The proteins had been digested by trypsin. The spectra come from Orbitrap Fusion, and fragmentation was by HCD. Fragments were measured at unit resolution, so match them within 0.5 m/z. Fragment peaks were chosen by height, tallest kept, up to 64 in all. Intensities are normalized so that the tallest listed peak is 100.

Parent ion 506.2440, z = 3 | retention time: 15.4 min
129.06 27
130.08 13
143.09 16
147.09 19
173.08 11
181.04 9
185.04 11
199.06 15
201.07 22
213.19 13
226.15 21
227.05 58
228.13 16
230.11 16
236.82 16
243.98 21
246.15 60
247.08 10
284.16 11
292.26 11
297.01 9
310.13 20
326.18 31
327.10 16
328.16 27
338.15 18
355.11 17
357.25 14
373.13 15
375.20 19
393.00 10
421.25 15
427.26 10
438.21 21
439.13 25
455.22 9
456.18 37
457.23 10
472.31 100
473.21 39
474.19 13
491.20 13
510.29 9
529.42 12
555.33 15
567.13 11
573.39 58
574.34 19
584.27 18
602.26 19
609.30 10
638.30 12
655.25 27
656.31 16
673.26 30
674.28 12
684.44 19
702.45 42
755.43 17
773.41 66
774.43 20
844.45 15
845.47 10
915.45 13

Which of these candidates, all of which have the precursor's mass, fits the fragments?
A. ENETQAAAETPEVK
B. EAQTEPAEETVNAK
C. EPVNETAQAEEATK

A, that is, ENETQAAAETPEVK.

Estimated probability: 0.99
Peaks accounted for: y1-18 at 129.06, y1 at 147.09, b2-17 at 227.05, y4(2+) at 236.82, y2 at 246.15, b3-18 at 355.11, y3-18 at 357.25, b3 at 373.13, y3 at 375.20, y4-17 at 455.22, b4-18 at 456.18, b4-18 isotope at 457.23, y4 at 472.31, y4 isotope at 473.21, y5-18 at 555.33, y5 at 573.39, y5 isotope at 574.34, b5-18 at 584.27, b5 at 602.26, b6-18 at 655.25, b6 at 673.26, b6 isotope at 674.28, y6 at 702.45, y7 at 773.41, y7 isotope at 774.43, y8 at 844.45, y8 isotope at 845.47, y9 at 915.45